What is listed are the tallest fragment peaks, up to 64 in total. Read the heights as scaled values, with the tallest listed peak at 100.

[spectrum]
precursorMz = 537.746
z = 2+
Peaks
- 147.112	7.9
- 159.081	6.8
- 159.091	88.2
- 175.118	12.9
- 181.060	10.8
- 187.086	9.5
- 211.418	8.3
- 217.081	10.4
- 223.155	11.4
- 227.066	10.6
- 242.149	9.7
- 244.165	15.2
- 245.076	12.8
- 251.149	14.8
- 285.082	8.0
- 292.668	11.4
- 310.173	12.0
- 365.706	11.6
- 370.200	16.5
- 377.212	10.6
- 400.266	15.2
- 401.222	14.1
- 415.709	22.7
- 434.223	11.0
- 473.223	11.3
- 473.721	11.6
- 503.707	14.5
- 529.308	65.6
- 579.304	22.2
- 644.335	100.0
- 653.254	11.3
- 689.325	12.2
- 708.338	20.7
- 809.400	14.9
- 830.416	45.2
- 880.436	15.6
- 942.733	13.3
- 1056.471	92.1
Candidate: EDWDERPK (0.99)
Monoisotopic mass: 1073.4778 Da
Cleavages seen: 7 of 7
From protein: Calnexin (CANX, P27824)
Taxon: Homo sapiens
Measured neutral mass: 1073.477 Da
Cleavage: one end was not made by the enzyme
Order not fixed by the main ion series: none
Annotation:
147.112,y1
159.091,immonium W
217.081,a2
227.066,b2-H2O
244.165,y2
245.076,b2
400.266,y3
415.709,y6++
473.223,y7++
473.721,y7++ M+1
529.308,y4
644.335,y5
830.416,y6

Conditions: Species sampled: Homo sapiens. Sample conditions: strain: LS174T; material: colon epithelial cell line. Enzyme used for proteolysis: trypsin. Spectra were acquired on Q Exactive. Processing: isotope clusters collapsed and converted to charge 1; other peaks left as measured.